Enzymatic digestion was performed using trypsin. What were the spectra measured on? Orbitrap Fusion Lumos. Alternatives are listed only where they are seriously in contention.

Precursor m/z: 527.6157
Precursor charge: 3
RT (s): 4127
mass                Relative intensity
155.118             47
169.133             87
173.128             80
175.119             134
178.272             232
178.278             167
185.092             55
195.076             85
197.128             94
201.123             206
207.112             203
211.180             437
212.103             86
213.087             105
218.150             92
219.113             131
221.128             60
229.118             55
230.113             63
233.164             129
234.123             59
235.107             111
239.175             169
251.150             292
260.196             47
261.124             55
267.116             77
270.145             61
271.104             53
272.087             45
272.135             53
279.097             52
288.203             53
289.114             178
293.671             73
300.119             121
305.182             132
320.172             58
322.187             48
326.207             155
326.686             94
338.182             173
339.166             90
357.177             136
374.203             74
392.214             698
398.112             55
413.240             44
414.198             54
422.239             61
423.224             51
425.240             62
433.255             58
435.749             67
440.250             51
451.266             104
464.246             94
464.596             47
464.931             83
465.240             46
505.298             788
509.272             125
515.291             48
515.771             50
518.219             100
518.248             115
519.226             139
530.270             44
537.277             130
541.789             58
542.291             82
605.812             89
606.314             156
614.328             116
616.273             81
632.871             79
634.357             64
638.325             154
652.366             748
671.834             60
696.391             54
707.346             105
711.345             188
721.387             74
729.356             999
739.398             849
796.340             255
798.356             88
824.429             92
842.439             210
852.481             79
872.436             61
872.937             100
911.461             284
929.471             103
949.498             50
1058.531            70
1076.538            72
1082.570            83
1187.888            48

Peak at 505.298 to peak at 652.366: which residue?
Gap 147.068: phenylalanine (F), residue mass 147.068.

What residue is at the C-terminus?
Lysine, symbol K.

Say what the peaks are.
y2-NH3: 201.123
SF-CO internal: 207.112
y2: 218.150
DL internal: 229.118
SF internal: 235.107
b2: 251.150
YD internal: 279.097
y3: 305.182
b3-H2O: 320.172
y6²⁺: 326.686
b3: 338.182
y4-H2O: 374.203
y4: 392.214
b4-H2O: 433.255
b4: 451.266
b8²⁺: 465.240
y5: 505.298
b5: 614.328
y6-H2O: 634.357
y6: 652.366
b6-H2O: 711.345
y7-H2O: 721.387
b6: 729.356
y7: 739.398
b7-H2O: 824.429
b7: 842.439
y8: 852.481
b8-H2O: 911.461
b8: 929.471
y9-H2O: 949.498
b9-H2O: 1058.531
b9: 1076.538

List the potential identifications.
LHSLYDLSFLSSAK
Estimated confidence: near certain, 99%

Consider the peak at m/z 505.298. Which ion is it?
m/z 505.298 is y5: the last 5 residues (LSSAK), charge 1+.

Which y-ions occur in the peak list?
y2, y3, y4, y5, y6, y7 and y8.

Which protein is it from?
Serine/threonine-protein kinase MEC1 (MEC1, P38111), residues 1624 to 1637.

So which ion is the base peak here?
Ion: b6. m/z: 729.356. Corresponds to the first 6 residues (LHSLYD), charge 1+.